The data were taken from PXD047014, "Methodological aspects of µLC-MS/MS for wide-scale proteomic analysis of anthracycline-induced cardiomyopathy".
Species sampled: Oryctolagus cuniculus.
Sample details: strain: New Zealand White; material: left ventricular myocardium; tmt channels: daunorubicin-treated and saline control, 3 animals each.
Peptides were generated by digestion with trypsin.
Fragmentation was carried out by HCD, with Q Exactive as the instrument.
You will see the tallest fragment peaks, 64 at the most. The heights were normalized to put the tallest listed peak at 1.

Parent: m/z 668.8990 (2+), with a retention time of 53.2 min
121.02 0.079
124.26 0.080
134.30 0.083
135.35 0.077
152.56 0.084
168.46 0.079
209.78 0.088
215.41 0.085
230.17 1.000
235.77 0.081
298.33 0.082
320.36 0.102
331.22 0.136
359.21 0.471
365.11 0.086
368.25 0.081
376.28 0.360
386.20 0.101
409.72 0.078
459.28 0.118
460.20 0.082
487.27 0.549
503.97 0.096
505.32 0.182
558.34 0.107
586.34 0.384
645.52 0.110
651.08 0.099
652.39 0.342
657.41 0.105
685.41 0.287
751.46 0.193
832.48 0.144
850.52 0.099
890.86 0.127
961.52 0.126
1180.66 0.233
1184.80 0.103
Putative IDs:
1) [+229.1629]-EQVVFEK[+229.1629] (near certain, 99%)
PTMs: a TMT 6/10/11-plex tag on the N-terminus and a TMT 6/10/11-plex tag on K7
Calculated mass: 1335.7804 Da
Precursor error: +2.3 ppm
Share of listed intensity explained: 69%
Bond coverage: 6 of 6
Source protein: Coatomer subunit zeta (COPZ2, A0A5F9C3L6)
Neutral mass: 1335.783 Da
Stretches of unproven order: none
Identified fragments: 376.28 y1, 505.32 y2, 652.39 y3, 751.46 y4, 850.52 y5, 359.21 b1, 487.27 b2, 586.34 b3, 685.41 b4, 832.48 b5, 961.52 b6, 331.22 a1, 459.28 a2, 558.34 a3, 657.41 a4, 230.17 tag ion